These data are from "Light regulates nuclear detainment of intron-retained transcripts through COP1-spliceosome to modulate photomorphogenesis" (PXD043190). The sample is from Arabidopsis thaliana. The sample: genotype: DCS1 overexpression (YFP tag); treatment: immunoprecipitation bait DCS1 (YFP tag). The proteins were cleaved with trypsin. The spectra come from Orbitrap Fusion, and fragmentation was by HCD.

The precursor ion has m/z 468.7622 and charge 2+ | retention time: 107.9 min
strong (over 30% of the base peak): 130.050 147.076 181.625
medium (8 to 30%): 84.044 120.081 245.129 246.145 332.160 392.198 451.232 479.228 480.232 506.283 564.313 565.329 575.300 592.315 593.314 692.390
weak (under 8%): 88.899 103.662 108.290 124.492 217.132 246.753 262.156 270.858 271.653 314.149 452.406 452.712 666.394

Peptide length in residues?
Residues: 8.

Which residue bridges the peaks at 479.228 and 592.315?
gap=113.087; residue=leucine or isoleucine (L/I); residue mass=113.084

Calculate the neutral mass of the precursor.
The calculation (m/z − 1.00728) × 2 returns 935.510 Da.

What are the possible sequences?
SPFFLVVQ (prob. 99%)

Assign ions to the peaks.
84.044 -> imm Q-NH3, 120.081 -> imm F, 130.050 -> y1-NH3, 147.076 -> y1, 217.132 -> int PF-CO, 245.129 -> int PF, 246.145 -> y2, 314.149 -> b3-H2O, 332.160 -> b3, 392.198 -> int PFF, 451.232 -> a4, 479.228 -> b4, 592.315 -> b5

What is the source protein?
(thale cress) hypothetical protein (At1g52510, A0A178W824), residues 197 to 204 (other genes whose proteins hold it: 2).